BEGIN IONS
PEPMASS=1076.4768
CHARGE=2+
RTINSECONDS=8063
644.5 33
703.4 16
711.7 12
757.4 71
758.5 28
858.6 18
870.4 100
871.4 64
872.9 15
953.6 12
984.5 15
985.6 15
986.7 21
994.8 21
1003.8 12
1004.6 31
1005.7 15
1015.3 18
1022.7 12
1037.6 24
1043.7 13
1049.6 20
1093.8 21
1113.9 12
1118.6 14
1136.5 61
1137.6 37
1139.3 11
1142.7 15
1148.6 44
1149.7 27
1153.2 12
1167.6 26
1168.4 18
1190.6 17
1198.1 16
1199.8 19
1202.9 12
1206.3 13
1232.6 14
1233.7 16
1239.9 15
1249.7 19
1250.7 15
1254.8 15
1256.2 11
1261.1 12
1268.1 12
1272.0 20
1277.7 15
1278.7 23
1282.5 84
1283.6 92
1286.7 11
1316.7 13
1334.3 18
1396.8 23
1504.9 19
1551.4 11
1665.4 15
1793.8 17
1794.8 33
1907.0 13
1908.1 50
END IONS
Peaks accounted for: y8 at 1004.6; y9 at 1167.6; y10 at 1282.5; b6 at 644.5; b7 at 757.4; b8 at 870.4; b9 at 985.6; b10 at 1148.6; b11 at 1277.7; b15 at 1793.8; b16 at 1907.0; a11 at 1249.7; b7 13C at 758.5; b8 13C at 871.4; y8 13C at 1005.7; b10 13C at 1149.7
Assignment: [+42.0106]-ASAQEDLIDYEEEEELVQ
Est. probability: 0.90
Mods: acetylation on the N-terminus
Elemental formula: C91H138N20O40
Intensity explained: 39%
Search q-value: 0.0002
Protein's organism: Schizosaccharomyces pombe

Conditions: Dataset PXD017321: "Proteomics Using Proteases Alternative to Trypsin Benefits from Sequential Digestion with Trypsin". Organism(s): Schizosaccharomyces pombe OY26. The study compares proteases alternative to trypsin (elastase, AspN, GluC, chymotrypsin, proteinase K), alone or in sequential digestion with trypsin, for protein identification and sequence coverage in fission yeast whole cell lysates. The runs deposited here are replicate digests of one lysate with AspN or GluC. Experimental condition: strain: oy26; material: whole cell lysate; extract: in-gel digest with AspN. Peptides were produced with Asp-N as the protease. MS/MS on LTQ Orbitrap Elite, fragmentation by CID. Low-resolution MS/MS; allow 0.5 m/z on fragment masses.